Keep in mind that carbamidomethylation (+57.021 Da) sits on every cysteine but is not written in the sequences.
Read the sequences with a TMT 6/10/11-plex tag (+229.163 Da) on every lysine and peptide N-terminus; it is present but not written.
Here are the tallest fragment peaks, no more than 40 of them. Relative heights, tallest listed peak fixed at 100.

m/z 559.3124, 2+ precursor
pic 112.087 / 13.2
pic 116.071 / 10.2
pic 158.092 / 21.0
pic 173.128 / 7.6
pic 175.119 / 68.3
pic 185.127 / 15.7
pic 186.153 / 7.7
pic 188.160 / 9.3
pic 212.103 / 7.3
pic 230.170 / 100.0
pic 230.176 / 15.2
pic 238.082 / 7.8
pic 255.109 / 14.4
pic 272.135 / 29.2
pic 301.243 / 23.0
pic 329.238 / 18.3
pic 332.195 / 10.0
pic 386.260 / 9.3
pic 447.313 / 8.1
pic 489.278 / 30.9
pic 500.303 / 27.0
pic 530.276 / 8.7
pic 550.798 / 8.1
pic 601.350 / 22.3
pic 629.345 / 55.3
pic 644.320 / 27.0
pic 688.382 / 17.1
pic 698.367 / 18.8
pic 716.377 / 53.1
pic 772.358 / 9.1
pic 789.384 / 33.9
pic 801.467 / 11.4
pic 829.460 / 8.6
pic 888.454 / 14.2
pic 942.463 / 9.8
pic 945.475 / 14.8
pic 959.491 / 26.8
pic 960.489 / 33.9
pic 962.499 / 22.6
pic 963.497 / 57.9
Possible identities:
1. VGNESLNR (99%)
Bonds covered: 7 of 7
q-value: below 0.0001
Protein match: DNA-directed RNA polymerase I subunit RPA49 (POLR1E, Q9GZS1)
Location: 159-166
Protein's organism: Homo sapiens
Precursor neutral mass: 1116.610 Da
Order not fixed by the main ion series: none
Peak identities: y1 (175.119), y4 (489.278), y7 (789.384), b1 (329.238), b2 (386.260), b3 (500.303), b4 (629.345), b5 (716.377), b6 (829.460), y1-NH3 (158.092), y2-NH3 (272.135), y7-NH3 (772.358), b5-H2O (698.367), a1 (301.243), a4 (601.350), a5 (688.382), a6 (801.467), parent-NH3++ (550.798), immonium R-NH3 (112.087), intact tag (230.170)

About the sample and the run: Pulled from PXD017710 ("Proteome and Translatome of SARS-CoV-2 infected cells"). Biological source: Homo sapiens. Experimental condition: run type: fraction series; material: cells; fraction: 2. The sample was digested using trypsin. Acquisition details: instrument Q Exactive HF, fragmentation HCD.